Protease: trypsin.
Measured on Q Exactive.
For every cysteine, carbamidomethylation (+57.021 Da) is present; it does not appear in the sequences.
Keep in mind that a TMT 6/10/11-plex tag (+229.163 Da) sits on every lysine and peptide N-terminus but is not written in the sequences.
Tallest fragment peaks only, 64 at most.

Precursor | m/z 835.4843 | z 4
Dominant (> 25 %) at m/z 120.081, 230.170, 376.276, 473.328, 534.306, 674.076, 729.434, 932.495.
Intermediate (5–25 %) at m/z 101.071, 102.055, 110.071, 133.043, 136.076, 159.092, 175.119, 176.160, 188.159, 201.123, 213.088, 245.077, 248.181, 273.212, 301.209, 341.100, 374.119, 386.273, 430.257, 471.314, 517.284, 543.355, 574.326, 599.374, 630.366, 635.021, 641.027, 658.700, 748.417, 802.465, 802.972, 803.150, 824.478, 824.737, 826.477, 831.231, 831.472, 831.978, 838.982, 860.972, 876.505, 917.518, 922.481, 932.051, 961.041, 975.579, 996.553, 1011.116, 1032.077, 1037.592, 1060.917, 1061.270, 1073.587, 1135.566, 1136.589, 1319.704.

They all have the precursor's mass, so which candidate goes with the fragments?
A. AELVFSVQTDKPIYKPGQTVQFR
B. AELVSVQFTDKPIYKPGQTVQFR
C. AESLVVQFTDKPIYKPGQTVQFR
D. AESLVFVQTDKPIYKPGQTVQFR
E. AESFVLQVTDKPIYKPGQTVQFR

Option D.

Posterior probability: 99%
Ions assigned:
230.170	cleaved tag
120.081	Imm-F
674.076	y13+++
729.434	b5
932.495	y8
136.076	Imm-Y
630.366	b4
175.119	y1
831.978	y12++
876.505	b6
803.150	b15+++
301.209	b1
831.231	precursor-NH3++++
430.257	b2
517.284	b3
1319.704	b10
101.071	Imm-Q
273.212	a1
975.579	b7
838.982	b11++
102.055	Imm-E